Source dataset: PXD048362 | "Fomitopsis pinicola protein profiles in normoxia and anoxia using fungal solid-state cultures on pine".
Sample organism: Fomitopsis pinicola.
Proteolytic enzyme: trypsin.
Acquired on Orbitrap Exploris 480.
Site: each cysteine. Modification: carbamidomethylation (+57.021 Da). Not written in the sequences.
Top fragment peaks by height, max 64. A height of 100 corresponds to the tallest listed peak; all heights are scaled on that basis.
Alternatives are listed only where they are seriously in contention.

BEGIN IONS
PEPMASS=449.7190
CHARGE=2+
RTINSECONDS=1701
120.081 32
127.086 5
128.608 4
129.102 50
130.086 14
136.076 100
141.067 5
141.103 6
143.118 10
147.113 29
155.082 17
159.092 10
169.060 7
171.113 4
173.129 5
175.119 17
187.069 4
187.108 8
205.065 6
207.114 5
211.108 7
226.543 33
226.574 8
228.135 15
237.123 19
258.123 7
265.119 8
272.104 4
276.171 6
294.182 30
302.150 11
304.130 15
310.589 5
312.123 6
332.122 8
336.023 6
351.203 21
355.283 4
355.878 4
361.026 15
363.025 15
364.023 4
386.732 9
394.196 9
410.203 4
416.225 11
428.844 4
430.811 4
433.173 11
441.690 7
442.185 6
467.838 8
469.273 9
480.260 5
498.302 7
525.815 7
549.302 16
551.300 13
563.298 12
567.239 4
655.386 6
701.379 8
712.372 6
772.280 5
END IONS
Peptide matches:
1. EGYTPGFK, 0.98
PTMs: none; Calculated monoisotopic mass: 897.4232 Da; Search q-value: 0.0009; Observed mass: 897.423 Da; Order not fixed by the main ion series: E1-G2, T4-P5
Peak labels:
120.08	immonium F
129.10	y1-H2O
130.09	y1-NH3
136.08	immonium Y
147.11	y1
169.06	b2-H2O
187.07	b2
276.17	y2-H2O
294.18	y2
302.15	int PGF
332.12	b3-H2O
351.20	y3
433.17	b4-H2O
549.30	y5
712.37	y6